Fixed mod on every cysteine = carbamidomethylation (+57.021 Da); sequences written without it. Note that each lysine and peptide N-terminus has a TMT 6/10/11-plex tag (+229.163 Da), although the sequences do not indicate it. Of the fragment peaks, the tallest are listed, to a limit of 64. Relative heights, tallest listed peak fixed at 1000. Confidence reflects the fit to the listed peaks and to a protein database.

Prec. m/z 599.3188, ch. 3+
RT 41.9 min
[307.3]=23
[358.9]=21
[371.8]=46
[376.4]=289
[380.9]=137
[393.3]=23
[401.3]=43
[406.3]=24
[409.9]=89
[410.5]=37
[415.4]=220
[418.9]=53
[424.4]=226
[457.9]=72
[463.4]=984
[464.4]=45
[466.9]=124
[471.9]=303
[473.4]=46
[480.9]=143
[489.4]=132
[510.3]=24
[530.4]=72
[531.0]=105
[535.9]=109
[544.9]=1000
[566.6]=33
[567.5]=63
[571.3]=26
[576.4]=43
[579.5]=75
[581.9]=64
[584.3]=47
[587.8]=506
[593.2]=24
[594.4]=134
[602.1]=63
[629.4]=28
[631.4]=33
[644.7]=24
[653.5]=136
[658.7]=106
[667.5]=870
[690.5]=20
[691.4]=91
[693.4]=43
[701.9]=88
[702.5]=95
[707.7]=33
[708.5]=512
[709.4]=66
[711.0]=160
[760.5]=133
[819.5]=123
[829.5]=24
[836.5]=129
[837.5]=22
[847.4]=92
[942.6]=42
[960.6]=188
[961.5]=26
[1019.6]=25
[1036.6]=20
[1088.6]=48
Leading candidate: YHTESLQNMSK
Estimated probability: 0.99
Modifications: only the fixed ones | Elemental formula: C72[13C]8H128N18[15N]2O24S | Precursor error: +0.3 ppm | Explained intensity: 77% | Bonds covered: 10 of 10 | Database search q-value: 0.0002 | Protein match: Protein HEXIM1 (HEXIM1, O94992) | Neutral mass: 1794.935 Da | Residues the ladder does not order: none
What each peak is: 376.4: y1 +K; 463.4: y2 +S; 594.4: y3 +M; 708.5: y4 +N; 836.5: y5 +Q; 418.9: y5^2; 1036.6: y7 +SL; 393.3: b1 +Y; 530.4: b2 +H; 631.4: b3 +T; 760.5: b4 +E; 380.9: b4^2; 847.4: b5 +S; 424.4: b5^2; 960.6: b6 +L; 480.9: b6^2; 1088.6: b7 +Q; 544.9: b7^2; 602.1: b8^2 +N; 667.5: b9^2 +M; 711.0: b10^2 +S; 576.4: y3-18; 690.5: y4-18; 691.4: y4-17; 409.9: y5-18^2; 1019.6: y7-17; 829.5: b5-18; 415.4: b5-18^2; 942.6: b6-18; 471.9: b6-18^2; 535.9: b7-18^2; 701.9: b10-18^2; 819.5: y5-17 or a5; 464.4: y2 iso1; 709.4: y4 iso1; 837.5: y5 iso1; 961.5: b6 iso1

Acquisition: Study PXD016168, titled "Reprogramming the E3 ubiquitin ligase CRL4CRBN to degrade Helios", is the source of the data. Origin (species): Homo sapiens. The sample: run type: fraction series; strain: Jurkat; material: cells; health: T-cell acute lymphoblastic leukemia cell line; time: 4 hours; tmt channels: vehicle (DMSO) x3, ALV1 1 µM, ALV2 1 µM; fraction: 24. Proteins were digested with trypsin. Data were collected with CID fragmentation on Orbitrap Fusion Lumos. Fragment masses are of low resolution, good to about 0.5 m/z.